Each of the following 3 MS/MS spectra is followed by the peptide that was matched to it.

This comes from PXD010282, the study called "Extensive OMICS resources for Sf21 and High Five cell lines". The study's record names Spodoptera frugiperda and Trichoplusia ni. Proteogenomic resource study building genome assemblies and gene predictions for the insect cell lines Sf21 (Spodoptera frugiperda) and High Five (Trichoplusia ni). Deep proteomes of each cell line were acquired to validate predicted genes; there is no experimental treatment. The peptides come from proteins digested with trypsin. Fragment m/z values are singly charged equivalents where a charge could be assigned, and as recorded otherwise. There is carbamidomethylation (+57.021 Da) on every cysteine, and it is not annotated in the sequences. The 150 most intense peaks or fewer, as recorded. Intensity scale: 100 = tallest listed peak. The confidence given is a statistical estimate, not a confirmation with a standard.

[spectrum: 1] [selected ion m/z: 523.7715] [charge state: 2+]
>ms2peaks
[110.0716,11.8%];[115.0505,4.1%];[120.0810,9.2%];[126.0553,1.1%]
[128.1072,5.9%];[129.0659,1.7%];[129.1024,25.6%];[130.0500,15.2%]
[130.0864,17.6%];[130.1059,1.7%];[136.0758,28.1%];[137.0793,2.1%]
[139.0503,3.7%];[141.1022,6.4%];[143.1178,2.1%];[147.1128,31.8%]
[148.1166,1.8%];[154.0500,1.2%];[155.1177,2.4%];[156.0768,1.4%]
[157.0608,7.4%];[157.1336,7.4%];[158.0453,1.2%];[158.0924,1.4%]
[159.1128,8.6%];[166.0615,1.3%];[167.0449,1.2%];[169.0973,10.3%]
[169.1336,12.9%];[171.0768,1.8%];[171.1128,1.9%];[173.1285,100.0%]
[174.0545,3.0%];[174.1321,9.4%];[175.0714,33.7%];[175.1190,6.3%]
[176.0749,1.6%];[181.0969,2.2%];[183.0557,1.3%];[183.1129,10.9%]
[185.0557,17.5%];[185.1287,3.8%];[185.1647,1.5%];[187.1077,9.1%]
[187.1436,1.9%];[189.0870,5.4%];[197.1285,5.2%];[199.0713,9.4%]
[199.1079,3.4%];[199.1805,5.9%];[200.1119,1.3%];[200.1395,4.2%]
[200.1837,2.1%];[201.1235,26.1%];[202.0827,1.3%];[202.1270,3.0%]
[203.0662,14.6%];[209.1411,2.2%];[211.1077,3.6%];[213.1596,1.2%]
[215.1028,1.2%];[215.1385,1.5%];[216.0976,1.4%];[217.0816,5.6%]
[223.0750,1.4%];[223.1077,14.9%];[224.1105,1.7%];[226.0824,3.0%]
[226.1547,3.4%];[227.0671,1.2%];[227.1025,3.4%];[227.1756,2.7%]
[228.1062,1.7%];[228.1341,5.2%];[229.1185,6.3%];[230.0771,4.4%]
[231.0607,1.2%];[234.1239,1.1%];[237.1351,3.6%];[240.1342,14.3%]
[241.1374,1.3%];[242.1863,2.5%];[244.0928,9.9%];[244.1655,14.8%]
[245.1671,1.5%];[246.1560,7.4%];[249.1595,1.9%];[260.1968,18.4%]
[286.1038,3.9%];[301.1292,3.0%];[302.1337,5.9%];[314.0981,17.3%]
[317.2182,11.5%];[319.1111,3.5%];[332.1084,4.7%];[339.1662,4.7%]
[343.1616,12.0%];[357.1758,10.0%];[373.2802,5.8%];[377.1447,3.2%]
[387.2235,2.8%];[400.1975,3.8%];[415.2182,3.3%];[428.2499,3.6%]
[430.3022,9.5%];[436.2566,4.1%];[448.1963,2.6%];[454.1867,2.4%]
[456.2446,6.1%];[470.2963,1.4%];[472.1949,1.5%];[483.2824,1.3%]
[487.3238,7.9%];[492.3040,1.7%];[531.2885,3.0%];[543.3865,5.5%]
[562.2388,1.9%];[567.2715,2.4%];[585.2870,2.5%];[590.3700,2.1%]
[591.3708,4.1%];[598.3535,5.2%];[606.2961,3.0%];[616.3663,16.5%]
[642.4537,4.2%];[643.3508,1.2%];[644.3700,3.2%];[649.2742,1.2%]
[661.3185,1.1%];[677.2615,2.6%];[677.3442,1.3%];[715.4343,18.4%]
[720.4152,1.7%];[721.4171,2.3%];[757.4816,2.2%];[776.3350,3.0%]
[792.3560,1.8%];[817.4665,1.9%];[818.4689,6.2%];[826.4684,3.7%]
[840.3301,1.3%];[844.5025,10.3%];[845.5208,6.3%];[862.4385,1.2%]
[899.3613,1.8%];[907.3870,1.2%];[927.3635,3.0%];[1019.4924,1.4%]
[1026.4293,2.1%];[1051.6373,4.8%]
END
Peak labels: y1-H2O+ at 129.1024; y1-NH3+ at 130.0864; y1-H2O+ isotope at 130.1059; y1+ at 147.1128; y1+ isotope at 148.1166; a2+ at 175.0714; a2+ isotope at 176.0749; b2-H2O+ at 185.0557; b2+ at 203.0662; y2-H2O+ at 242.1863; y4++ at 244.1655; y2+ at 260.1968; b3-H2O+ at 314.0981; b3+ at 332.1084; int(ENL-H2O) at 339.1662; int(VEN) at 343.1616; int(ENL) at 357.1758; y3+ at 373.2802; int(VENL) at 456.2446; y4-NH3+ at 470.2963; y4+ at 487.3238; y5-H2O+ at 598.3535; y5+ at 616.3663; y6+ at 715.4343; y7-H2O+ at 826.4684
Candidate: DSEVENLLK, 98%

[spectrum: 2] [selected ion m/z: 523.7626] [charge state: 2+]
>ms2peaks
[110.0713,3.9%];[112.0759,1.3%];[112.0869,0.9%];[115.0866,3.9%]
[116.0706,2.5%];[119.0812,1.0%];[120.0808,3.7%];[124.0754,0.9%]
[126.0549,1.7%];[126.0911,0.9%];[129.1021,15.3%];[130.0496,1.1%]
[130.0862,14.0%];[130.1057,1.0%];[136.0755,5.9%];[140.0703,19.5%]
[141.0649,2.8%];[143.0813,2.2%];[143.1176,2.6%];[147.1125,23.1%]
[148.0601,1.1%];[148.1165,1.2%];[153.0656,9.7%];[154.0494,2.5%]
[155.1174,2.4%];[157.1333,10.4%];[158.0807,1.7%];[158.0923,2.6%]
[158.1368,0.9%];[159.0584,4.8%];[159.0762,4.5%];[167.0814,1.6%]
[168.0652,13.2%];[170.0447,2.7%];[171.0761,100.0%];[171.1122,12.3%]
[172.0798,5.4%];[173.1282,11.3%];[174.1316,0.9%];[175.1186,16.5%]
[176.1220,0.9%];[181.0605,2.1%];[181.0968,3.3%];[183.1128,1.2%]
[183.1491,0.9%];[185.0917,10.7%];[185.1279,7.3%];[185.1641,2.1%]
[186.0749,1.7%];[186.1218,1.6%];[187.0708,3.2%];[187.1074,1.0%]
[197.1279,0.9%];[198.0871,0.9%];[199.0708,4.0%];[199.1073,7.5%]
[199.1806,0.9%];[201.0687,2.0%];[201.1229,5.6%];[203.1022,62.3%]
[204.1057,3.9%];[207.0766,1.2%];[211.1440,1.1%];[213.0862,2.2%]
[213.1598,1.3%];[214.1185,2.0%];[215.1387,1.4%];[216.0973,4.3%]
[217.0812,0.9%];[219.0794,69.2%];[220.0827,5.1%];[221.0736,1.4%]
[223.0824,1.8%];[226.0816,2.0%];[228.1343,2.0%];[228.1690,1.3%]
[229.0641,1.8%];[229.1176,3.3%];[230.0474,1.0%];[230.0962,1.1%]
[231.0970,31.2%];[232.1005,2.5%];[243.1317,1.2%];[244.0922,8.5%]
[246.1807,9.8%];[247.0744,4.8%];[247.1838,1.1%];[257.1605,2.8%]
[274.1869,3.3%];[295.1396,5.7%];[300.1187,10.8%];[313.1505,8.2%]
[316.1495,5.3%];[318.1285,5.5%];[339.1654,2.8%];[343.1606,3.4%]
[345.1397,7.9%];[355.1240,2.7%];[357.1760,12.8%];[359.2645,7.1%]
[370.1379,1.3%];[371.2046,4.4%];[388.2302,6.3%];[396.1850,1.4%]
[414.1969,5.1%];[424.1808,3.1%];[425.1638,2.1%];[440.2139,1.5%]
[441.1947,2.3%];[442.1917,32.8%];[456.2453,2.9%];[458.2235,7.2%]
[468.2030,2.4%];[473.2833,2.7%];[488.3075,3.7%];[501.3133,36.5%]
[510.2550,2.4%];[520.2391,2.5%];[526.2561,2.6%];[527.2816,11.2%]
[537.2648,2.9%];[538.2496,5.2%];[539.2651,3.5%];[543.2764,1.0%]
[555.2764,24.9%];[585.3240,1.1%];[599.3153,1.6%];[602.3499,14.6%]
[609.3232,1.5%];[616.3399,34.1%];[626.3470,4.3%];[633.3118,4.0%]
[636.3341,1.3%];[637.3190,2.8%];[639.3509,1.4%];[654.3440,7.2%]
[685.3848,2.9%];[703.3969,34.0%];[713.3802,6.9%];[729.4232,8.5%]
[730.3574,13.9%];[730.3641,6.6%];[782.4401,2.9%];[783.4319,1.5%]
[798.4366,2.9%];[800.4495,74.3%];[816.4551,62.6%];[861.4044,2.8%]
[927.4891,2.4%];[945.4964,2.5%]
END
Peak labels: y1-H2O+ at 129.1021; y1-NH3+ at 130.0862; y1-H2O+ isotope at 130.1057; y1+ at 147.1125; y1+ isotope at 148.1165; a2+ at 219.0794; a2+ isotope at 220.0827; y2-H2O+ at 228.1690; b2-H2O+ at 229.0641; y2+ at 246.1807; b2+ at 247.0744; y2+ isotope at 247.1838; int(PTN-H2O) at 295.1396; int(PTN) at 313.1505; int(NEL-H2O) at 339.1654; int(TNE) at 345.1397; int(NEL) at 357.1760; y3+ at 359.2645; int(PTNE) at 442.1917; int(NELV) at 456.2453; int(TNEL) at 458.2235; y4+ at 488.3075; int(PTNEL) at 555.2764; y5-NH3+ at 585.3240; y5+ at 602.3499; int(PTNELV) at 654.3440; y6-H2O+ at 685.3848; y6+ at 703.3969; y7-H2O+ at 782.4401; y7+ at 800.4495
Candidate: DMPTNELVK, 99%

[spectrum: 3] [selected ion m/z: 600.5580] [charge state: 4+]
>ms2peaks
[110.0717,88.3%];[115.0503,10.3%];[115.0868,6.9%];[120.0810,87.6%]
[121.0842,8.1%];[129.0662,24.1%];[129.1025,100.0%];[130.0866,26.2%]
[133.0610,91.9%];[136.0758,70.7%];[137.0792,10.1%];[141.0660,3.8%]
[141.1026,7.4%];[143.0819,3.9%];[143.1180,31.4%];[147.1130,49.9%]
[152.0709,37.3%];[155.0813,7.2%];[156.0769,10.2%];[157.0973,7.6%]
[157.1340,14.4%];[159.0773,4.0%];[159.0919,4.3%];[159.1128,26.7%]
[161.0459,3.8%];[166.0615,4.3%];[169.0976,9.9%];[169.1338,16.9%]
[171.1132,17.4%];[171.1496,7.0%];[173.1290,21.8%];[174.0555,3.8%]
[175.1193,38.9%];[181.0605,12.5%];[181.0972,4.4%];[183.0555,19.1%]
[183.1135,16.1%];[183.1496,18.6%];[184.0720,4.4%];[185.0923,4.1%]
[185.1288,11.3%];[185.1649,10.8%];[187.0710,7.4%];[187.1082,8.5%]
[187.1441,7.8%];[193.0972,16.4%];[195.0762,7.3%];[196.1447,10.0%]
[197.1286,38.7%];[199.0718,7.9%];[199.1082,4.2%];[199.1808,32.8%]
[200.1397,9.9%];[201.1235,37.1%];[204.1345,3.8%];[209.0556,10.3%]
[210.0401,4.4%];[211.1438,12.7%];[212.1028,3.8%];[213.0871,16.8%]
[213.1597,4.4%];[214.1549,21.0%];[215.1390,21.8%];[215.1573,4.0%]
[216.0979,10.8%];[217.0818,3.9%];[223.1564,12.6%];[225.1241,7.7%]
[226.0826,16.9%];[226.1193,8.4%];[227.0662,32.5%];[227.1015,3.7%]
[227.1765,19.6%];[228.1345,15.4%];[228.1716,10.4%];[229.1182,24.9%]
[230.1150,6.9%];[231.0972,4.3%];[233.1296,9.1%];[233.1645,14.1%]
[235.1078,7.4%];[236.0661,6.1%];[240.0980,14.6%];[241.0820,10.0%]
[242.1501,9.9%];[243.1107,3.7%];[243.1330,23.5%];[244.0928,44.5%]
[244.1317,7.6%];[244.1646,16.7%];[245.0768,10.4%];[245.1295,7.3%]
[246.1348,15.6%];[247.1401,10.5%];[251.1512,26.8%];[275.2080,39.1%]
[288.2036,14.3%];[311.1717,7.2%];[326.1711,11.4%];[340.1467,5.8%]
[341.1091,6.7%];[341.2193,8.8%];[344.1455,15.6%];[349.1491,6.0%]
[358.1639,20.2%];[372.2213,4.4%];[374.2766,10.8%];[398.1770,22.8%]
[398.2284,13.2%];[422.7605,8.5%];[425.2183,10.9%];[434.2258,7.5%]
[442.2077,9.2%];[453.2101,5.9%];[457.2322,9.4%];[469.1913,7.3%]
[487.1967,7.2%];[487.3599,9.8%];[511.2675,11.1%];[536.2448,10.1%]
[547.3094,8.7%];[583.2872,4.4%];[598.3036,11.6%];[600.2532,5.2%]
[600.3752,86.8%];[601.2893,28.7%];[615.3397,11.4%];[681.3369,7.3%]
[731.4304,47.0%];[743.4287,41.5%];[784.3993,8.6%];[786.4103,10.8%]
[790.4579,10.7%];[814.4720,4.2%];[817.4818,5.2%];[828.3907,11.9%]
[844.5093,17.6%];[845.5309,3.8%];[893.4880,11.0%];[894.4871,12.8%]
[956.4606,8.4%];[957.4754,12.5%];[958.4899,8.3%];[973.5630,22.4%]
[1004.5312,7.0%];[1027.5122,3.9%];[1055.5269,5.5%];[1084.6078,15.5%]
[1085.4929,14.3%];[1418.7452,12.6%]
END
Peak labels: imm(H) at 110.0717; y1-H2O+ at 129.1025; y1-NH3+ at 130.0866; imm(Y) at 136.0758; imm(Y) isotope at 137.0792; y1+ at 147.1130; a2+ at 216.0979; b2-H2O+ at 226.0826; b2-NH3+ at 227.0662; int(GGL) at 228.1345; int(QGG) at 243.1107; b2+ at 244.0928; y2+ at 275.2080; b4-NH3+ at 341.1091; int(IED) at 358.1639; y3+ at 374.2766; y7++ at 422.7605; b5-H2O+ at 453.2101; int(EDLV) at 457.2322; y4+ at 487.3599; int(LPYH) at 511.2675; y6+ at 731.4304; y7+ at 844.5093; y8+ at 973.5630; y12+ at 1418.7452
Candidate: DQGGLPYHISTEQEIEDLVKK, 90%